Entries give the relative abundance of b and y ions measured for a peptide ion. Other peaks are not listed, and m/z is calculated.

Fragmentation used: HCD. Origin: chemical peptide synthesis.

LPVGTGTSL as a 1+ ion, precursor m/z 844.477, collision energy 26
219.134 4 y2
310.213 13 b3
320.182 3 y3
367.234 18 b4
377.203 4 y4
468.282 38 b5
478.251 14 y5
525.303 26 b6
535.272 73 y6
626.351 44 b7
634.341 18 y7
713.383 51 b8
731.393 100 y8

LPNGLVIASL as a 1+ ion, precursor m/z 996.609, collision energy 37
211.144 8 b2
219.134 4 y2
325.187 4 b3
382.208 100 b4
495.293 24 b5
594.361 18 b6
707.445 2 b7

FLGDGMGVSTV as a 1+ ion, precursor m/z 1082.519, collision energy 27
261.160 17 b2
306.166 14 y3
433.208 46 b4
462.256 10 y5
490.230 11 b5
621.270 50 b6
650.318 28 y7
678.292 58 b7
777.360 100 b8
822.366 37 y9
864.392 28 b9

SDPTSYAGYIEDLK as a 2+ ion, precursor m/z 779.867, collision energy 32
147.113 19 y1
203.066 11 b2
260.197 38 y2
300.119 5 b3
375.224 23 y3
401.167 9 b4
488.199 8 b5
504.266 29 y4
617.350 27 y5
651.262 7 b6
678.838 73 y12++
722.299 9 b7
780.414 17 y6
837.435 96 y7
908.472 100 y8
942.384 2 b9
1071.536 64 y9
1158.568 100 y10
1259.615 47 y11
1356.668 15 y12